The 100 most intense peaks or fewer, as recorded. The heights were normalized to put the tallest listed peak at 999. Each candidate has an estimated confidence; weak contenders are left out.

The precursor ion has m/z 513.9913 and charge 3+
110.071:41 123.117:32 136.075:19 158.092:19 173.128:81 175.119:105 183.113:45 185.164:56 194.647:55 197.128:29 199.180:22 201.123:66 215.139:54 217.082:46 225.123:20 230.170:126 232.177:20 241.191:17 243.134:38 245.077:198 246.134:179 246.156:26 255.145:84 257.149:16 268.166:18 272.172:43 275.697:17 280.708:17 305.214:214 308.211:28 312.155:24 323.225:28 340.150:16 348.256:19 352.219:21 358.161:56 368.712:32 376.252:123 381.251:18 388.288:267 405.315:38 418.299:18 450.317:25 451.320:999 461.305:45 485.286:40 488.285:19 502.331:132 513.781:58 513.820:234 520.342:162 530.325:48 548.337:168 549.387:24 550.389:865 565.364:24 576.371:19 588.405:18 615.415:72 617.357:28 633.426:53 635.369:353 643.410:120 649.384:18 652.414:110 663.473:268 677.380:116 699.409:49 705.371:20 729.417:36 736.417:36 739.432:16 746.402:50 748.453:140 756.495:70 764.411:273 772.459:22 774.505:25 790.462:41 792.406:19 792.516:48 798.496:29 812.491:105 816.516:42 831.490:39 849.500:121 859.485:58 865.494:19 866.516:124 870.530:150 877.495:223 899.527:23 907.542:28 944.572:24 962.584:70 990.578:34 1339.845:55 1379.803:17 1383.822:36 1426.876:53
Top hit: LSK(+304.21)DELVK(+304.21)
Est. probability: 0.99
Molecular formula: C57[13C]14H124N12[15N]4O20
Theoretical neutral mass: 1538.9529 Da
Share of listed intensity explained: 52%
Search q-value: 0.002
Protein: Collagen alpha-1(VI) chain (Col6a1, Q04857)
Protein positions: 644-651
Species: Mus musculus
Annotation: 173.128 = a2 | 183.113 = b2-H2O | 201.123 = b2 | 275.697 = y2^2 | 305.214 = intact tag | 308.211 = b3-H2O^2 | 340.150 = int(DEL-H2O) | 358.161 = int(DEL) | 451.320 = y1 | 550.389 = y2 | 615.415 = b3-H2O | 617.357 = int(SK(+304.21)D-H2O) | 633.426 = b3 | 635.369 = int(SK(+304.21)D) | 663.473 = y3 | 677.380 = int(K(+304.21)DE) | 748.453 = b4 | 764.411 = int(SK(+304.21)DE) | 774.505 = y4-H2O | 790.462 = int(K(+304.21)DEL) | 792.516 = y4 | 849.500 = a5 | 859.485 = b5-H2O | 877.495 = b5 | 907.542 = y5 | 962.584 = a6 | 990.578 = b6 | 1339.845 = y6 | 1426.876 = y7

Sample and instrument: Origin (species): Mus musculus. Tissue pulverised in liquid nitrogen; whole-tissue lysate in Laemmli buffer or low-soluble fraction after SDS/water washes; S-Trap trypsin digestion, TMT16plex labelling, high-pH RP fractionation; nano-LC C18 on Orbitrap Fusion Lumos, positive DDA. Sample details: strain: C57BL/6J; genotype: wild type; mixed in run: ages 6, 15, 24 and 30 months. The digestion used trypsin. MS used: Orbitrap Fusion Lumos.